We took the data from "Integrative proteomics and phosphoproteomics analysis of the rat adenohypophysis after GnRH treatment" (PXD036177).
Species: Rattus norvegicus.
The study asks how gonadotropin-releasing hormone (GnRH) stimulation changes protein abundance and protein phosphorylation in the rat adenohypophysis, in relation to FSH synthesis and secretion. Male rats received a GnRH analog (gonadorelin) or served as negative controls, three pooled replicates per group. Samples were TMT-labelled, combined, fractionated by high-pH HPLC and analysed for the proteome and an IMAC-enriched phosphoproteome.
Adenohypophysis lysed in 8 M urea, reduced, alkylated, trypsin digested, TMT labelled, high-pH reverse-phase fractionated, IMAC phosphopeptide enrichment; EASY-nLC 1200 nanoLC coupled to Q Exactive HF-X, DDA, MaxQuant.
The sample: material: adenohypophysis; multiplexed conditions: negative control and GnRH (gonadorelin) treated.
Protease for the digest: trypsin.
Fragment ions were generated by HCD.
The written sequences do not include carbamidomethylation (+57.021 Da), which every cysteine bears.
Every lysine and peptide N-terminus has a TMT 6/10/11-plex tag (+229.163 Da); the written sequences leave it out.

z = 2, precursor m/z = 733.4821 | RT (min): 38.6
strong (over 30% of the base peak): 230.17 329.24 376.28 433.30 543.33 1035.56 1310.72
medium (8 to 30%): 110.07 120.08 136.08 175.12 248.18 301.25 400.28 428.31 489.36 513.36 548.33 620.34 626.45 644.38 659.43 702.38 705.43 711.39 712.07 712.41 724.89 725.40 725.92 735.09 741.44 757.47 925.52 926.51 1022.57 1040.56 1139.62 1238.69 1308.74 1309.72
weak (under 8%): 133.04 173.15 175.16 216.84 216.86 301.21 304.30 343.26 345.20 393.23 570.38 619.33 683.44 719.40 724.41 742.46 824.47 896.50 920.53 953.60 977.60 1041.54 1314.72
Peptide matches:
1. AVILVHDIK	90%
Elemental formula: C63[13C]8H122N14[15N]2O16; Monoisotopic mass: 1464.9434 Da; Intensity explained: 24%; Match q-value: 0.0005; Order not shown by the fragments: H6-D7
Peak labels: 230.17 = cleaved tag, 376.28 = y1, 110.07 = immonium H, 489.36 = y2, 626.45 = b4, 513.36 = b3, 741.44 = y4, 400.28 = b2, 301.21 = b1, 977.60 = b7, 953.60 = y6